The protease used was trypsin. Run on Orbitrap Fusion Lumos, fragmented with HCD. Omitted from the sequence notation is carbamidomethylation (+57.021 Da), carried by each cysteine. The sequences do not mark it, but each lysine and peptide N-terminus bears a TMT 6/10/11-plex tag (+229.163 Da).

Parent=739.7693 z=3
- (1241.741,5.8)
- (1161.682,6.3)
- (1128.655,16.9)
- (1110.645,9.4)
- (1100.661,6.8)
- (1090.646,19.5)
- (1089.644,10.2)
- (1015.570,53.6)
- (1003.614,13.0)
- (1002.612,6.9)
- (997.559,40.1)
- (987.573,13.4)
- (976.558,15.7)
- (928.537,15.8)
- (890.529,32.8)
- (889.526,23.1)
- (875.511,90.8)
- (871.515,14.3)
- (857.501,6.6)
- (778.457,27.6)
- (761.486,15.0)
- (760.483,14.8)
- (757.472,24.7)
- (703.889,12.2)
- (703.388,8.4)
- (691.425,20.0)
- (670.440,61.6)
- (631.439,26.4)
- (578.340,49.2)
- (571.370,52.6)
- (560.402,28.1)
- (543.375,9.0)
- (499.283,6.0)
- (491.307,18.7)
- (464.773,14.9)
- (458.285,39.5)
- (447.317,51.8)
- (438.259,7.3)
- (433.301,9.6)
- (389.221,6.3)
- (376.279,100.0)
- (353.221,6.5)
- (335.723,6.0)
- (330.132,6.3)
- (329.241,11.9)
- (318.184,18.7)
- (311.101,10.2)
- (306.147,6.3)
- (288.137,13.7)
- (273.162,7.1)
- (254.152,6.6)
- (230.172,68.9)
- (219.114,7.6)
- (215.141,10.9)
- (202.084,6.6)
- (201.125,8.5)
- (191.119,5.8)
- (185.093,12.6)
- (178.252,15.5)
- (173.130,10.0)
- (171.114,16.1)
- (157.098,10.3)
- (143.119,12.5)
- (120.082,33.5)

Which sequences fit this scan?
{"VEIVSNGSLLTPSLSDK": 0.99}

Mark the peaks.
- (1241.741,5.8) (b10)
- (1161.682,6.3) (none)
- (1128.655,16.9) (b9)
- (1110.645,9.4) (b9-H2O)
- (1100.661,6.8) (a9)
- (1090.646,19.5) (none)
- (1089.644,10.2) (y8)
- (1015.570,53.6) (b8)
- (1003.614,13.0) (none)
- (1002.612,6.9) (none)
- (997.559,40.1) (b8-H2O)
- (987.573,13.4) (a8)
- (976.558,15.7) (y7)
- (928.537,15.8) (b7)
- (890.529,32.8) (none)
- (889.526,23.1) (none)
- (875.511,90.8) (y6)
- (871.515,14.3) (b6)
- (857.501,6.6) (y6-H2O)
- (778.457,27.6) (y5)
- (761.486,15.0) (none)
- (760.483,14.8) (none)
- (757.472,24.7) (b5)
- (703.889,12.2) (none)
- (703.388,8.4) (none)
- (691.425,20.0) (y4)
- (670.440,61.6) (b4)
- (631.439,26.4) (none)
- (578.340,49.2) (y3)
- (571.370,52.6) (b3)
- (560.402,28.1) (none)
- (543.375,9.0) (a3)
- (499.283,6.0) (none)
- (491.307,18.7) (y2)
- (464.773,14.9) (none)
- (458.285,39.5) (b2)
- (447.317,51.8) (none)
- (438.259,7.3) (y6^2)
- (433.301,9.6) (none)
- (389.221,6.3) (none)
- (376.279,100.0) (y1)
- (353.221,6.5) (none)
- (335.723,6.0) (none)
- (330.132,6.3) (none)
- (329.241,11.9) (b1)
- (318.184,18.7) (none)
- (311.101,10.2) (none)
- (306.147,6.3) (none)
- (288.137,13.7) (none)
- (273.162,7.1) (none)
- (254.152,6.6) (none)
- (230.172,68.9) (intact tag)
- (219.114,7.6) (none)
- (215.141,10.9) (internal LT)
- (202.084,6.6) (internal SN)
- (201.125,8.5) (internal SL)
- (191.119,5.8) (none)
- (185.093,12.6) (internal PS)
- (178.252,15.5) (none)
- (173.130,10.0) (internal SL-CO)
- (171.114,16.1) (none)
- (157.098,10.3) (internal PS-CO)
- (143.119,12.5) (none)
- (120.082,33.5) (none)

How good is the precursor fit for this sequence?
We calculate m/z 739.7629, so the error is +8.6 ppm.